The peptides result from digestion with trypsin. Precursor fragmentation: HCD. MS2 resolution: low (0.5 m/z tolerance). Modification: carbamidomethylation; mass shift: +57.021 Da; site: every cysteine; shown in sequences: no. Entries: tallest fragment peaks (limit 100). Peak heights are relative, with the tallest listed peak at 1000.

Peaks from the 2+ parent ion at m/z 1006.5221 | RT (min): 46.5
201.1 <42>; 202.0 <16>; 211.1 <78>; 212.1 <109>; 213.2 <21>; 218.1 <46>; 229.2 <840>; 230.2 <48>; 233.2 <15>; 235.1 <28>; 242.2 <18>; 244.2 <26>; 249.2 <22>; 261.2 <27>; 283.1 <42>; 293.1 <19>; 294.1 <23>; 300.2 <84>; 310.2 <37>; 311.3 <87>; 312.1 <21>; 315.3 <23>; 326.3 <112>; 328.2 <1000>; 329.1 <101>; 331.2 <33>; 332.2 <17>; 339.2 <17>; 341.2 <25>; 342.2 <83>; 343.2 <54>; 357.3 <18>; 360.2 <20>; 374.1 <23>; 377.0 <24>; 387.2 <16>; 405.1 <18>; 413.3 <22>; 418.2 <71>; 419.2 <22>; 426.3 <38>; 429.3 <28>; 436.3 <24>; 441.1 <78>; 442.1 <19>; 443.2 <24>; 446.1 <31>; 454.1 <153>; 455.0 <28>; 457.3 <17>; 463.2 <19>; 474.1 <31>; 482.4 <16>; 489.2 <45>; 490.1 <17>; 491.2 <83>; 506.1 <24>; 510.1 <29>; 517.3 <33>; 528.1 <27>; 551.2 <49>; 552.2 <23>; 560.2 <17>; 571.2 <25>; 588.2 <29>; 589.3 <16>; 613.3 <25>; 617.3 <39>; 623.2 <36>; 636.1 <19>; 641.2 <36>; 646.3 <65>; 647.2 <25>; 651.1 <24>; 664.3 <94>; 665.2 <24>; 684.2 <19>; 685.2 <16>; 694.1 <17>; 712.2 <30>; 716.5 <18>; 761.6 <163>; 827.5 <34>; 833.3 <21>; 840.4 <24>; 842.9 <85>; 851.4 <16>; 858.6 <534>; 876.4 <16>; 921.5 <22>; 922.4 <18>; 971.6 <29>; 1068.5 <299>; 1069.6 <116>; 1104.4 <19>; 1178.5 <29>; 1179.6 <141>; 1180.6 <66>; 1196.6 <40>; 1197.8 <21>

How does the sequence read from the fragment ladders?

For the precursor at m/z 1006.5221 in charge state 2+, the neutral mass is 2011.030 Da.

y ladder, read from the C-terminal end, beginning with water plus a proton (19.018):
y2 218.1: +199.1 = a mass that would fit A + K/Q
y3 331.2: +113.1 = L/I
y4 418.2: +87.0 = S
y5 517.3: +99.1 = V
y6 646.3: +129.0 = E
y8 858.6: +212.3 = a mass that would fit D + P, or L/I + V
y9 971.6: +113.0 = L/I
y10 1068.5: +96.9 = P
y11 1196.6: +128.1 = K/Q
The whole peptide (MH+) lies 815.4 above the last y ion, matching an unread stretch

b series from the N-terminal end, starting value H+ (1.007):
b2 229.2: +228.2 = a mass that would fit D + L/I, or E + V, or M + P, or N + N
b3 328.2: +99.0 = V
b4 491.2: +163.0 = Y
b5 588.2: +97.0 = P

Joining the ladders at b 588.2 and y 1196.6: 228.2 = a mass that would fit D + L/I, or E + V, or M + P, or N + N

Combined: <228.2>VYP<228.2>(K/Q)PL<212.3>EVSL<199.1>. These steps give only the mass of each gap. L = Leu or Ile.

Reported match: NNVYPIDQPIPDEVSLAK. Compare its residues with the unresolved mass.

228.2 Da is NN, whose residues add up to 228.086.
228.2 Da is ID, whose residues add up to 228.111.
212.3 Da is PD, whose residues add up to 212.080.
199.1 Da is AK, whose residues add up to 199.132.
The whole peptide comes to 2011.026 Da, against 2011.030 measured.

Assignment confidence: secure
Peak annotations: 328.2 is b3, 229.2 is b2, 858.6 is y8, 1068.5 is y10, 761.6 is y14++ or y7, 1179.6 is y11-NH3, 1069.6 is y10 13C, 212.1 is b2-NH3, 311.3 is b3-NH3, 842.9 is y15++, 300.2 is a3, 491.2 is b4, 211.1 is b2-H2O, 418.2 is y4, 1180.6 is y11-NH3 13C, 646.3 is y6, 218.1 is y2, 1196.6 is y11, 310.2 is b3-H2O, 331.2 is y3, 517.3 is y5, 474.1 is b4-NH3, 588.2 is b5, 971.6 is y9, 647.2 is y6 13C, 571.2 is b5-NH3, 840.4 is y8-H2O, 419.2 is y4 13C